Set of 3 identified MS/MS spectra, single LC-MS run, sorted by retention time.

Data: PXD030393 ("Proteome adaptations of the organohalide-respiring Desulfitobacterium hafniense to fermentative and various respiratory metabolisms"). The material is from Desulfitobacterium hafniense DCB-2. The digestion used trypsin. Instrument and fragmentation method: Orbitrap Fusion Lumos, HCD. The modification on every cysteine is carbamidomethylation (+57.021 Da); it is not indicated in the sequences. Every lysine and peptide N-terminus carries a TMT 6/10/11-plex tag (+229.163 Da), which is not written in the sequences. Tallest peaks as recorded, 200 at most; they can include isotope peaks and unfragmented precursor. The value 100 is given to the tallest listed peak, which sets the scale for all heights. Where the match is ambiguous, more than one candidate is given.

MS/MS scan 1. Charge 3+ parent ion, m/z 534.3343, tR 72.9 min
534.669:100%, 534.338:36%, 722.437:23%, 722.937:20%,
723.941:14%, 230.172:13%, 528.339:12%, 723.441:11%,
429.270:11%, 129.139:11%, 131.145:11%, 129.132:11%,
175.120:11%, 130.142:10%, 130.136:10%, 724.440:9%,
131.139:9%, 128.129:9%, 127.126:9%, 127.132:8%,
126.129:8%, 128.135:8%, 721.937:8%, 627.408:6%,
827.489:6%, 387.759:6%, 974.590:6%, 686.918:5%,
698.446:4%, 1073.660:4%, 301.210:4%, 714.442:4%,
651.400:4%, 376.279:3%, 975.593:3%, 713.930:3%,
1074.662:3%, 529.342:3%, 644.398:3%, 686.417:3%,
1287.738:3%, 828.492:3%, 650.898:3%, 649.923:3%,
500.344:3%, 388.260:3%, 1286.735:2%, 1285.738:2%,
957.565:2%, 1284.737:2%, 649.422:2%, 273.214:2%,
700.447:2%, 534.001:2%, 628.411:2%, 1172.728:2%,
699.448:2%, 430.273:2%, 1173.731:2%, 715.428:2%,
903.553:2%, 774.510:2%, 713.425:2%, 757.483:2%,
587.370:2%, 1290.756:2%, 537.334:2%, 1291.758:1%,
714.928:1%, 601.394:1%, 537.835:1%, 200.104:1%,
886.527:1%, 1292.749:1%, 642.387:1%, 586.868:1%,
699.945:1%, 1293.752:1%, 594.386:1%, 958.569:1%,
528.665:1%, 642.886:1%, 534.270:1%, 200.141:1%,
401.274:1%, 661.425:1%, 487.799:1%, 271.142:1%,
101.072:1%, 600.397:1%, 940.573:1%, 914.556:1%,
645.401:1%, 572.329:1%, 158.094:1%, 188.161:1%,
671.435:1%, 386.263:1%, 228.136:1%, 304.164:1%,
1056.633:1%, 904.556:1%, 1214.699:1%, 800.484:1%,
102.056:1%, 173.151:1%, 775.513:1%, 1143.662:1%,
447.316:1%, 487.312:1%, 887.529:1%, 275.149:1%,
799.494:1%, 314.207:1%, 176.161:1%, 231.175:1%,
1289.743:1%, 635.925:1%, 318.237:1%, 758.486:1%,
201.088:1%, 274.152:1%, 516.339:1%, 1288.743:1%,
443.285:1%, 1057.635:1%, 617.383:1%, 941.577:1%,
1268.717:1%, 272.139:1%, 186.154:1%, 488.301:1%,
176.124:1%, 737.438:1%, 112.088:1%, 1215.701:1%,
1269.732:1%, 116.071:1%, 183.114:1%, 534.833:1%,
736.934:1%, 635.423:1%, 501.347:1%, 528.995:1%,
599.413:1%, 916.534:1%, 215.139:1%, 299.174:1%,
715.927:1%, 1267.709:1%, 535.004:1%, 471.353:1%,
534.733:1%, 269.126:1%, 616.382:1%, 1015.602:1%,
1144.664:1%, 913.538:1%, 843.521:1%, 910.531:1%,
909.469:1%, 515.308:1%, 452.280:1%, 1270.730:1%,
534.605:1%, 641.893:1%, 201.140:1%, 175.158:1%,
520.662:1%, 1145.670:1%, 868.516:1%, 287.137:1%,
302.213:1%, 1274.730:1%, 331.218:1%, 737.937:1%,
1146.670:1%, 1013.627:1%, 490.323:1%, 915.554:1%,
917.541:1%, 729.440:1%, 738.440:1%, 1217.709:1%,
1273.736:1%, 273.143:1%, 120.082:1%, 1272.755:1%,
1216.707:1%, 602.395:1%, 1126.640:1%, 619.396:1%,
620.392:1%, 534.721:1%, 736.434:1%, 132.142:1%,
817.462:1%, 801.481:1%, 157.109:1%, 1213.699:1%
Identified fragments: 101.072 [Imm-Q]; 102.056 [Imm-E]; 112.088 [Imm-R-NH3]; 126.129 [reporter]; 127.126 [reporter]; 127.132 [reporter]; 128.129 [reporter]; 128.135 [reporter]; 129.132 [reporter]; 129.139 [reporter]; 130.136 [reporter]; 130.142 [reporter]; 131.139 [reporter]; 131.145 [reporter]; 132.142 [reporter+i]; 157.109 [y1-H2O]; 158.094 [y1-NH3]; 175.120 [y1]; 176.124 [y1+i]; 200.141 [internal QV-CO]; 201.088 [internal AE]; 228.136 [internal QV]; 230.172 [tag ion]; 231.175 [tag ion+i]; 273.214 [a1]; 287.137 [y2-NH3]; 301.210 [b1]; 302.213 [b1+i]; 304.164 [y2]; 331.218 [y3^2]; 387.759 [y4^2]; 388.260 [y4^2+i]; 401.274 [a2]; 429.270 [b2]; 430.273 [b2+i]; 452.280 [y5^2]; 471.353 [internal IK]; 487.312 [internal KE]; 487.799 [y6^2]; 488.301 [y6^2+i]; 500.344 [a3]; 501.347 [a3+i]; 528.339 [b3]; 528.665 [precursor-NH3^3]; 528.995 [precursor-NH3^3+i]; 529.342 [b3+i]; 534.338 [precursor^3]; 537.334 [y7^2]; 537.835 [y7^2+i]; 586.868 [y8^2]; 587.370 [y8^2+i]; 599.413 [a4]; 600.397 [internal EIK]; 627.408 [b4]; 628.411 [b4+i]; 641.893 [y9-H2O^2]; 642.387 [y9-NH3^2]; 642.886 [y9-NH3^2+i]; 644.398 [y3-NH3]; 645.401 [y3-NH3+i]; 649.422 [b8^2]; 649.923 [b8^2+i]; 650.898 [y9^2]; 651.400 [y9^2+i]; 661.425 [y3]; 671.435 [internal AEIK]; 698.446 [b5]; 699.448 [b5+i]; 729.440 [internal EIKE]; 757.483 [y4-NH3]; 758.486 [y4-NH3+i]; 774.510 [y4]; 775.513 [y4+i]; 799.494 [a6]; 827.489 [b6]; 828.492 [b6+i]; 886.527 [y5-NH3]; 887.529 [y5-NH3+i]; 903.553 [y5]; 904.556 [y5+i]; 940.573 [b7]; 941.577 [b7+i]; 957.565 [y6-NH3]; 958.569 [y6-NH3+i]; 974.590 [y6]; 975.593 [y6+i]; 1056.633 [y7-NH3]; 1057.635 [y7-NH3+i]; 1073.660 [y7]; 1074.662 [y7+i]; 1172.728 [y8]; 1173.731 [y8+i]
What it could be:
  AQVVAEIKER 99%
Backbone bonds with an ion: 9 of 9

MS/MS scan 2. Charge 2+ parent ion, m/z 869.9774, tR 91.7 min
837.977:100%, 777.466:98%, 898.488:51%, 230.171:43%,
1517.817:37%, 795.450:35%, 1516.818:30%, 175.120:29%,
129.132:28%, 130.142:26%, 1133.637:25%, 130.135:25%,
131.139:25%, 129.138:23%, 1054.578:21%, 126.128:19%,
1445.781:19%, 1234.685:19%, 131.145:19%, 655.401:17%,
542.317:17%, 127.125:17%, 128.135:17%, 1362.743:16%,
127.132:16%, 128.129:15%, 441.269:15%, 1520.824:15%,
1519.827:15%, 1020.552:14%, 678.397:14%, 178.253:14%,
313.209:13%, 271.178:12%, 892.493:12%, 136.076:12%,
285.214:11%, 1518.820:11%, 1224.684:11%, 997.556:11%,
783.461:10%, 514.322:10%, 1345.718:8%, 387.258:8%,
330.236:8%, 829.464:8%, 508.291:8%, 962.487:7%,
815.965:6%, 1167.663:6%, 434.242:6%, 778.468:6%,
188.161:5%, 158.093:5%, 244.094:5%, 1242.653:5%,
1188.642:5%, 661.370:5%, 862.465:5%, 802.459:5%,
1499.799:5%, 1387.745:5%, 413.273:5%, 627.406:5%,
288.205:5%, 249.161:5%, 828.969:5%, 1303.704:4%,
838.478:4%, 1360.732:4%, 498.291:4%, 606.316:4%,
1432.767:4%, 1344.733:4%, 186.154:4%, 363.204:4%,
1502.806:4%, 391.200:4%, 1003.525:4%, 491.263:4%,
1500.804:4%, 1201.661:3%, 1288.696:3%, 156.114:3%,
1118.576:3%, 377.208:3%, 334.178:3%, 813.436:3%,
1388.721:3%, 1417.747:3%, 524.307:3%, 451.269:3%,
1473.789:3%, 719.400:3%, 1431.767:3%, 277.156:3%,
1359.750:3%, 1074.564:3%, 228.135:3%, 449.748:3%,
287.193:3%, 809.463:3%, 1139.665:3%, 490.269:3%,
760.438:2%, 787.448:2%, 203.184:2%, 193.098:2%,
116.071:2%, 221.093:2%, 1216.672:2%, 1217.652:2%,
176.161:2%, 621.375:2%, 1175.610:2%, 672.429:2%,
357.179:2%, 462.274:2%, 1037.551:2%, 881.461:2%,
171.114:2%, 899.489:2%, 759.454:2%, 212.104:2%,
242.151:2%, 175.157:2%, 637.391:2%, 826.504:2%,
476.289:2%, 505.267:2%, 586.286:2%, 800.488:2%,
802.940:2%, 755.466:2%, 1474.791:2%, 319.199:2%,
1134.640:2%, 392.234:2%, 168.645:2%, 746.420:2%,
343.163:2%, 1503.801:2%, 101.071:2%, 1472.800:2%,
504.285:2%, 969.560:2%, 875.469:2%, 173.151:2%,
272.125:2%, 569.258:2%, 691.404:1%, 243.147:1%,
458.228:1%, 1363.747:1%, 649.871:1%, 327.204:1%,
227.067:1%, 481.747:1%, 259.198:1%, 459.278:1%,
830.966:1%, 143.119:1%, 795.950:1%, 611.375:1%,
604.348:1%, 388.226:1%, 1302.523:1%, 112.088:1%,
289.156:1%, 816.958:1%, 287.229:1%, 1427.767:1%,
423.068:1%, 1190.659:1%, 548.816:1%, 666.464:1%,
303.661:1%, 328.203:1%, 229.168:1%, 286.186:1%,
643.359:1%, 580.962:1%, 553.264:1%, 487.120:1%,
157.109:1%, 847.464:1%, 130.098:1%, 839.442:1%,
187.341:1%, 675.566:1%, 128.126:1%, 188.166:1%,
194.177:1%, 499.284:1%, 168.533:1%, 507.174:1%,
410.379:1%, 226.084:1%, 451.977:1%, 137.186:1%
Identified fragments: 101.071 [Imm-Q]; 112.088 [Imm-R-NH3]; 126.128 [reporter]; 127.125 [reporter]; 127.132 [reporter]; 128.126 [reporter]; 128.129 [reporter]; 128.135 [reporter]; 129.132 [reporter]; 129.138 [reporter]; 130.135 [reporter]; 130.142 [reporter]; 131.139 [reporter]; 131.145 [reporter]; 136.076 [Imm-Y]; 157.109 [y1-H2O]; 158.093 [y1-NH3]; 175.120 [y1]; 228.135 [internal GLG]; 230.171 [tag ion]; 271.178 [y2-NH3]; 272.125 [internal DVG]; 288.205 [y2]; 327.204 [internal VGLG]; 334.178 [internal LGY]; 343.163 [internal QDV]; 357.179 [internal LQD]; 377.208 [b1]; 391.200 [internal GLGY]; 434.242 [y3-NH3]; 441.269 [b2-CH4SO]; 451.269 [y3]; 458.228 [internal TLQD]; 491.263 [y4-NH3]; 505.267 [b2]; 508.291 [y4]; 542.317 [b3-CH4SO]; 604.348 [y5-NH3]; 606.316 [b3]; 621.375 [y5]; 655.401 [b4-CH4SO]; 661.370 [y6-NH3]; 678.397 [y6]; 691.404 [a4]; 719.400 [b4]; 760.438 [y7-NH3]; 777.466 [y7]; 778.468 [y7+i]; 783.461 [b5-CH4SO]; 837.977 [precursor-CH4SO^2]; 838.478 [precursor-CH4SO^2+i]; 847.464 [b5]; 875.469 [y8-NH3]; 892.493 [y8]; 898.488 [b6-CH4SO]; 899.489 [b6-CH4SO+i]; 962.487 [b6]; 997.556 [b7-CH4SO]; 1003.525 [y9-NH3]; 1020.552 [y9]; 1054.578 [b8-CH4SO]; 1118.576 [b8]; 1133.637 [y10]; 1134.640 [y10+i]; 1167.663 [b9-CH4SO]; 1216.672 [y11-H2O]; 1217.652 [y11-NH3]; 1224.684 [b10-CH4SO]; 1234.685 [y11]; 1344.733 [y12-H2O]; 1345.718 [y12-NH3]; 1362.743 [y12]; 1363.747 [y12+i]; 1387.745 [b11-CH4SO]
What it could be:
  M(ox)QTLQDVGLGYIR 99%
Backbone bonds with an ion: 12 of 12

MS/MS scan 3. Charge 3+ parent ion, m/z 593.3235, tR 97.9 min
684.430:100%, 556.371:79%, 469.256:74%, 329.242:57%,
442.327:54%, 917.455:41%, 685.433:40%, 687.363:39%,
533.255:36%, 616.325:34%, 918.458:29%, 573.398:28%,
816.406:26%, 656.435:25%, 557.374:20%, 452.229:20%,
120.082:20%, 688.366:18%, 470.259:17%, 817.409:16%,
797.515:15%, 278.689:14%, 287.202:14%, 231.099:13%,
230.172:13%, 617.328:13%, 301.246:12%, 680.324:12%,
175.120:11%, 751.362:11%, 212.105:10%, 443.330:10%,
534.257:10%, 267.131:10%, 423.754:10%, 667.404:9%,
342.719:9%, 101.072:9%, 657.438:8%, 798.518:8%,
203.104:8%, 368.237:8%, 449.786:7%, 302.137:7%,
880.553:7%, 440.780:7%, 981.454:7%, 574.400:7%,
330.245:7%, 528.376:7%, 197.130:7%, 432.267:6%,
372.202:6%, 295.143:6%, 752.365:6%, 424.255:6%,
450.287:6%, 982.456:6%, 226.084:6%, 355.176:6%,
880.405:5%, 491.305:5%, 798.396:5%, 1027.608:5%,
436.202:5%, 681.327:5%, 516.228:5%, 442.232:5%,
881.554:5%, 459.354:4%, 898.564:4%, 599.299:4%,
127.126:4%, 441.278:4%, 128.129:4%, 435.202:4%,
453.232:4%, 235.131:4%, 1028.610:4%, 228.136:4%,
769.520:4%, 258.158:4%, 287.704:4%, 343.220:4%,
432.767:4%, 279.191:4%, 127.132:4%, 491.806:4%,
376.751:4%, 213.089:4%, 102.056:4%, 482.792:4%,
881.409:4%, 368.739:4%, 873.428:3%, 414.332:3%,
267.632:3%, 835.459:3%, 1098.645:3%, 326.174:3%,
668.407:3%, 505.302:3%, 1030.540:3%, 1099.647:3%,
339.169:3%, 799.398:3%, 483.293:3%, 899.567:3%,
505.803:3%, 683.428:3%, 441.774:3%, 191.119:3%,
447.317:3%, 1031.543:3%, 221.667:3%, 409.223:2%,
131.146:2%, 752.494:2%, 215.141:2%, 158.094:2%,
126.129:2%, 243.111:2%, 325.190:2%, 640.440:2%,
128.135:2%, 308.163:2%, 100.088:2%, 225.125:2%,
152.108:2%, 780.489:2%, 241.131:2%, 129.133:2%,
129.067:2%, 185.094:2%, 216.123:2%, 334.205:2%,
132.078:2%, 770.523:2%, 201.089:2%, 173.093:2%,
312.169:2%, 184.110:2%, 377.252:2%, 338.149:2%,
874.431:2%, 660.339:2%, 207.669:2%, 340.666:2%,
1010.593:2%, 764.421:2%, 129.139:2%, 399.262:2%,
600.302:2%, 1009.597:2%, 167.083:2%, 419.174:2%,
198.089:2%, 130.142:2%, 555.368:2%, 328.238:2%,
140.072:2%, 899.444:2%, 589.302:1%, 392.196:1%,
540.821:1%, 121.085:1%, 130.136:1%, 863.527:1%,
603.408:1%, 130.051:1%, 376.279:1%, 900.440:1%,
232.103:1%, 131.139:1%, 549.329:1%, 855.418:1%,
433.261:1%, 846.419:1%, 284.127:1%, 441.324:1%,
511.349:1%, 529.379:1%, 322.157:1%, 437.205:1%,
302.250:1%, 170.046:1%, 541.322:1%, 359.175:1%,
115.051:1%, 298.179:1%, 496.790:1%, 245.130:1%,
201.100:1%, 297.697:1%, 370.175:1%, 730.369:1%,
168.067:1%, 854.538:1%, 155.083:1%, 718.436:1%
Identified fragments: 101.072 [Imm-Q]; 102.056 [Imm-E]; 120.082 [Imm-F]; 121.085 [Imm-F+i]; 126.129 [reporter]; 127.126 [reporter]; 127.132 [reporter]; 128.129 [reporter]; 128.135 [reporter]; 129.133 [reporter]; 129.139 [reporter]; 130.136 [reporter]; 130.142 [reporter]; 131.139 [reporter]; 131.146 [reporter]; 158.094 [y1-NH3]; 173.093 [internal EA-CO]; 175.120 [y1]; 184.110 [internal PN-CO]; 197.130 [internal LT-H2O]; 201.089 [internal EA]; 203.104 [internal TE-CO]; 212.105 [internal PN]; 213.089 [internal TE-H2O]; 215.141 [internal LT]; 228.136 [internal LN]; 230.172 [tag ion]; 231.099 [internal TE]; 232.103 [internal TE+i]; 235.131 [y4-CH4SO^2]; 243.111 [internal NQ]; 245.130 [internal FP]; 258.158 [y2-CH4SO]; 267.131 [y4^2]; 267.632 [y4^2+i]; 284.127 [internal TEA-H2O]; 301.246 [a1]; 302.137 [internal TEA]; 302.250 [a1+i]; 322.157 [y2]; 329.242 [b1]; 330.245 [b1+i]; 340.666 [y5^2]; 359.175 [internal FPN]; 372.202 [y3-CH4SO]; 414.332 [a2]; 419.174 [y3-NH3]; 436.202 [y3]; 437.205 [y3+i]; 442.327 [b2]; 443.330 [b2+i]; 469.256 [y4-CH4SO]; 470.259 [y4-CH4SO+i]; 516.228 [y4-NH3]; 528.376 [a3]; 529.379 [a3+i]; 533.255 [y4]; 534.257 [y4+i]; 556.371 [b3]; 557.374 [b3+i]; 616.325 [y5-CH4SO]; 617.328 [y5-CH4SO+i]; 656.435 [a4]; 657.438 [a4+i]; 667.404 [b4-NH3]; 668.407 [b4-NH3+i]; 680.324 [y5]; 681.327 [y5+i]; 684.430 [b4]; 685.433 [b4+i]; 687.363 [y6-CH4SO]; 688.366 [y6-CH4SO+i]; 751.362 [y6]; 752.365 [y6+i]; 769.520 [a5]; 770.523 [a5+i]; 780.489 [b5-NH3]; 797.515 [b5]; 798.518 [b5+i]; 816.406 [y7-CH4SO]; 817.409 [y7-CH4SO+i]; 880.405 [y7]; 880.553 [b6-H2O]; 881.409 [y7+i]; 881.554 [b6-H2O+i]; 898.564 [b6]; 899.567 [b6+i]; 917.455 [y8-CH4SO]; 918.458 [y8-CH4SO+i]; 981.454 [y8]; 982.456 [y8+i]; 1009.597 [b7-H2O]; 1010.593 [b7-H2O+i]; 1027.608 [b7]; 1028.610 [b7+i]; 1030.540 [y9-CH4SO]; 1031.543 [y9-CH4SO+i]; 1098.645 [b8]; 1099.647 [b8+i]
What it could be:
  VLNQLTEAFPNM(ox)R 99%
Backbone bonds with an ion: 12 of 12